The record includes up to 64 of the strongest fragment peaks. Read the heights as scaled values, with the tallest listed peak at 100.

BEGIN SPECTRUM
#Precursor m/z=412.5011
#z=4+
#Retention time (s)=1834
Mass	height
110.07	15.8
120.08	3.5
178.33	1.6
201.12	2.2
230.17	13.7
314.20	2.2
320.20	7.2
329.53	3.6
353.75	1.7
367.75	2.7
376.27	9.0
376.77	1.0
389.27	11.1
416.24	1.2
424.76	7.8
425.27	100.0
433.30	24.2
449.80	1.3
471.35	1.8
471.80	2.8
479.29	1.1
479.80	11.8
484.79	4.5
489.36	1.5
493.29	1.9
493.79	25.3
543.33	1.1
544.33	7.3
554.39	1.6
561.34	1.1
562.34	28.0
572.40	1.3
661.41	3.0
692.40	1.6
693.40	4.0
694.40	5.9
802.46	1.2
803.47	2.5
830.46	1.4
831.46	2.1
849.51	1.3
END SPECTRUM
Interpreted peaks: y1 +K[TMT6plex] at 376.27; y2 +G at 433.30; y3 +E at 562.34; y4 +V at 661.41; b2++ +[TMT6plex]-FK[TMT6plex] at 367.75; b3 +D at 849.51; b3++ at 425.27; b4++ +H at 493.79; b4+++ at 329.53; b5++ +V at 543.33; y3-H2O at 544.33; b4-H2O++ at 484.79; immonium H at 110.07; immonium F at 120.08; cleaved tag at 230.17
Sequence: [TMT6plex]-FK[TMT6plex]DHVEGK[TMT6plex]
Confidence: 99%
Molecular formula: C67[13C]12H126N15[15N]3O19; Bond coverage: 6 of 7; From protein: Puromycin-sensitive aminopeptidase (NPEPPS, P55786); Precursor neutral mass: 1645.975 Da; Order taken from the database: F1-K2

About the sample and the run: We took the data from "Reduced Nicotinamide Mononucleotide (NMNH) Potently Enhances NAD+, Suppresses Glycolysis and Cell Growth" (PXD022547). The analysed material came from Homo sapiens. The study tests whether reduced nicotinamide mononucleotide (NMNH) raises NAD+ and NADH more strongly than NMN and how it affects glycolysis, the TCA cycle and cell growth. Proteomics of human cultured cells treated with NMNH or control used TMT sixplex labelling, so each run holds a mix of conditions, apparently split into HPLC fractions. Conditions of this sample: material: cultured cells. The peptides come from proteins digested with trypsin. Precursors were fragmented using HCD; instrument: Orbitrap Fusion Lumos.